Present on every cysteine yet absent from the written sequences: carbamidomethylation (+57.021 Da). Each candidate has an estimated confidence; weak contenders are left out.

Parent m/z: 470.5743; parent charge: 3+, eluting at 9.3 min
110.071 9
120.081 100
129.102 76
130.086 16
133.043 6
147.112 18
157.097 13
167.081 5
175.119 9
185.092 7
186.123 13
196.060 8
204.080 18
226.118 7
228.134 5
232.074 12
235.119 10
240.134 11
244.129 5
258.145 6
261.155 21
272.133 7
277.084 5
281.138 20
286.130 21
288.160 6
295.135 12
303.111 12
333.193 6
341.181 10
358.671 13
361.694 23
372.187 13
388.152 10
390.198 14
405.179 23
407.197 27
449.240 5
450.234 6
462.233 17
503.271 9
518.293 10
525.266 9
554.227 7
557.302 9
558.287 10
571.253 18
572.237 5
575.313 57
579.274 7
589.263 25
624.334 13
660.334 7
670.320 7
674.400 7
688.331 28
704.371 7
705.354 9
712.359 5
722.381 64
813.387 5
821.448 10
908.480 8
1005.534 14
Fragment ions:
120.081 → Imm-F
129.102 → y1-H2O
130.086 → y1-NH3
147.112 → y1
157.097 → internal-PS-CO
167.081 → internal-PS-H2O
185.092 → internal-PS
186.123 → internal-GK
240.134 → b2-H2O
244.129 → y2-NH3
258.145 → b2
261.155 → y2
277.084 → internal-EM(ox)
286.130 → b5-H2O++
288.160 → y5++
295.135 → b5++
333.193 → internal-FGK
341.181 → b3-CH4SO
361.694 → y6++
372.187 → y3-H2O
388.152 → b3-NH3
390.198 → y3
405.179 → b3
449.240 → precursor-CH4SO+++
462.233 → internal-FGKE
503.271 → y9++
518.293 → y4
525.266 → b5-CH4SO
557.302 → y5-H2O
558.287 → y5-NH3
571.253 → b5-H2O
572.237 → b5-NH3
575.313 → y5
589.263 → b5
624.334 → b6-CH4SO
660.334 → a6
670.320 → b6-H2O
688.331 → b6
704.371 → y6-H2O
705.354 → y6-NH3
722.381 → y6
821.448 → y7
908.480 → y8
1005.534 → y9
Candidate sequences:
#1 KEM(ox)PSVFGKENK, probability 0.99
Mods: oxidation on M3 | Formula: C61H100N16O20S | Calculated monoisotopic mass: 1408.7021 Da | Matched intensity: 79% | Cleavages seen: 10 of 11 | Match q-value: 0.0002 | Measured neutral mass: 1408.701 Da | Order not fixed by the main ion series: K1-E2

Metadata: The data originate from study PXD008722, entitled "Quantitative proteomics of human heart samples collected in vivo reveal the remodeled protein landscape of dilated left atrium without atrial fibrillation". Sample: Homo sapiens. Conditions of this sample: material: right atrium biopsy; clinical group: mitral valve regurgitation; fraction: 11. The proteins were cleaved with trypsin. The mass spectrometer used was Q Exactive, with HCD as the fragmentation method.